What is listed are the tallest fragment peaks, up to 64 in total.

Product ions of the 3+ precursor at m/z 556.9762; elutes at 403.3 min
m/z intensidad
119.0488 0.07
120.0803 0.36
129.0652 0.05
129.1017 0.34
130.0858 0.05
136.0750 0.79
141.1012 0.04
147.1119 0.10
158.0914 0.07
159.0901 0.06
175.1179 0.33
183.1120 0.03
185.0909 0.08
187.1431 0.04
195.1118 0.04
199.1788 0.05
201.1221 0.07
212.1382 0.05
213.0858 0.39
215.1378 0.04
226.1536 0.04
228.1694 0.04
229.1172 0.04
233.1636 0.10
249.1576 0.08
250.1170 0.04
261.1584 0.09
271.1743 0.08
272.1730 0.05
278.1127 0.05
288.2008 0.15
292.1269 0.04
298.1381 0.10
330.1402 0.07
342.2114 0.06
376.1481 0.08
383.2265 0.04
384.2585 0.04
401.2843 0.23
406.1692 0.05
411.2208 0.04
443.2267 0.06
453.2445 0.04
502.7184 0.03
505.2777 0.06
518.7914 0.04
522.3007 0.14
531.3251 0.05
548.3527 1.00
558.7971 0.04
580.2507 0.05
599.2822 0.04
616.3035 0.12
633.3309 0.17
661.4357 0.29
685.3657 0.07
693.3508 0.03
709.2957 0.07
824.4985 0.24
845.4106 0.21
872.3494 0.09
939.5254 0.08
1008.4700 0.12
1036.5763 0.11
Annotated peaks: 120.0803 -> imm(F), 136.0750 -> imm(Y), 158.0914 -> y1-NH3, 175.1179 -> y1, 185.0909 -> int. PD-CO, 213.0858 -> int. PD, 228.1694 -> b2, 233.1636 -> int. IF-CO, 250.1170 -> int. NY-CO, 261.1584 -> int. IF, 271.1743 -> y2-NH3, 278.1127 -> int. NY, 288.2008 -> y2, 292.1269 -> int. YQ, 342.2114 -> b3, 376.1481 -> int. PDY, 384.2585 -> y3-NH3, 401.2843 -> y3, 406.1692 -> int. NYQ, 505.2777 -> b4, 518.7914 -> y8(2+), 531.3251 -> y4-NH3, 548.3527 -> y4, 616.3035 -> b5-NH3, 633.3309 -> b5, 661.4357 -> y5, 824.4985 -> y6, 845.4106 -> b7, 939.5254 -> y7, 1008.4700 -> b8, 1036.5763 -> y8
Candidates:
#1 KVNYQPDYIFLLR (secure)
PTMs: none | Elemental formula: C80H121N19O20 | Calculated mass: 1667.9035 Da | Error: +1.9 ppm | Share of listed intensity explained: 72% | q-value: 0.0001 | Source protein: Clathrin heavy chain (TRIADDRAFT_51044, B3SAN9) | Measured neutral mass: 1667.907 Da | Residues the ladder does not order: K1-V2

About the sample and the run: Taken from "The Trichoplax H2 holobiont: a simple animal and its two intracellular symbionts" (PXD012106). Species of origin: Trichoplax sp. H2. The sample: material: whole animals. For digestion, trypsin was used. The spectra come from Q Exactive, and fragmentation was by HCD.